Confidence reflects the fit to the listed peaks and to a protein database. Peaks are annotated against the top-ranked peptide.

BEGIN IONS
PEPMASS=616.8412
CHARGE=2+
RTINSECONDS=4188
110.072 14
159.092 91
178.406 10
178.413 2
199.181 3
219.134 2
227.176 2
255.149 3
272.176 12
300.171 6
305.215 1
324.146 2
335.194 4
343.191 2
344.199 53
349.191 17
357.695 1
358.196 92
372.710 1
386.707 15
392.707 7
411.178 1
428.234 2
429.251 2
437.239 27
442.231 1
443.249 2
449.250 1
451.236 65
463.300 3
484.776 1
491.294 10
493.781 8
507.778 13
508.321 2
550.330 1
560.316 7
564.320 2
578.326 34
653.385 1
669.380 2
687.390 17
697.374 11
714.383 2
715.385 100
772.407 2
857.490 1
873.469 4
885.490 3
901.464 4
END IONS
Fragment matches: 715.39 (b3); 159.09 (imm W); 451.24 (b4++); 578.33 (b2); 687.39 (a3); 110.07 (imm H); 507.78 (b5++); 272.18 (internal-WI-CO); 697.37 (b3-H2O); 491.29 (b1); 560.32 (b2-H2O); 300.17 (internal-WI); 873.47 (a4); 901.46 (b4); 199.18 (internal-IL-CO); 463.30 (a1); 219.13 (y2); 227.18 (internal-IL); 564.32 (b6++); 324.15 (internal-HW); 442.23 (b4-H2O++); 550.33 (a2); 411.18 (internal-SHW); 305.22 (cleaved tag)
Assignment: [TMTpro]-WSHWILS
Conf.: 98%
Modifications: a TMTpro tag on the N-terminus
Calculated mass: 1231.6674 Da
Error: +0.3 ppm
Bonds covered: 6 of 6
Species: Homo sapiens

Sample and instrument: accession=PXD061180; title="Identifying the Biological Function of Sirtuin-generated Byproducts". The sample was taken from Homo sapiens. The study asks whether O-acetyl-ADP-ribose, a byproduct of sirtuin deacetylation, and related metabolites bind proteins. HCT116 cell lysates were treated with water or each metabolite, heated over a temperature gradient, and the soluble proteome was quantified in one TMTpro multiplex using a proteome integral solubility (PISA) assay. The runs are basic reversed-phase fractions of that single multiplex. The sample: strain: HCT116; material: cell lysate; extract: soluble fraction after 48-58 °C heat gradient; multiplexed treatments: water control, O-acetyl-ADP-ribose, ADP-ribose, nicotinamide, NAD, AMP (1 mM each). The protease here was trypsin. Spectra from Orbitrap Fusion Lumos, fragmentation method HCD.